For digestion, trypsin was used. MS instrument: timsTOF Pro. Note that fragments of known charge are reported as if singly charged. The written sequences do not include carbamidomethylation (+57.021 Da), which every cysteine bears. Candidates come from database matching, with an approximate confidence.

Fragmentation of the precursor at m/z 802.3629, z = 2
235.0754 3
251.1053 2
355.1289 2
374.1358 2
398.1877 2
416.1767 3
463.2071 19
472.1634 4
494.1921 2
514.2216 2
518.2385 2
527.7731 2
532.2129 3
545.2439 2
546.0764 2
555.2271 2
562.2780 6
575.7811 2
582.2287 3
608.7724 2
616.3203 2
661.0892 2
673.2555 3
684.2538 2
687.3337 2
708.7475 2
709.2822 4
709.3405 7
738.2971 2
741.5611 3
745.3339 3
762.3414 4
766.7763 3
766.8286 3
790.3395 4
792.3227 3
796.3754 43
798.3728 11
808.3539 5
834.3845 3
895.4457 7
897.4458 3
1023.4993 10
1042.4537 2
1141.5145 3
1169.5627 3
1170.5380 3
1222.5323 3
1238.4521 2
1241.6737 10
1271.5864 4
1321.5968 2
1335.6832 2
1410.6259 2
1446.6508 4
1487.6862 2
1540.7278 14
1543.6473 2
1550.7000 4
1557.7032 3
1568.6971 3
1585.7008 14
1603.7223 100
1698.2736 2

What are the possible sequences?
1. ASSSTM(ox)QVSFVCQR 99%

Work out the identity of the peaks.
416.18 b5-H2O, 463.21 y3, 545.24 y4-NH3, 562.28 y4, 709.28 b7, 709.34 y5, 790.34 b8-H2O, 796.38 y6, 808.35 b8, 895.45 y7, 1023.50 y8, 1042.45 b10, 1141.51 b11, 1170.54 y9, 1271.59 y10, 1603.72 precursor

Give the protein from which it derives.
Beclin-1 (Becn1, O88597), residues 6 to 19.

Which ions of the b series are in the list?
b7, b8, b10 and b11.

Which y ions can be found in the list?
y3, y4, y5, y6, y7, y8, y9 and y10.

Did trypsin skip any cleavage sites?
None were missed.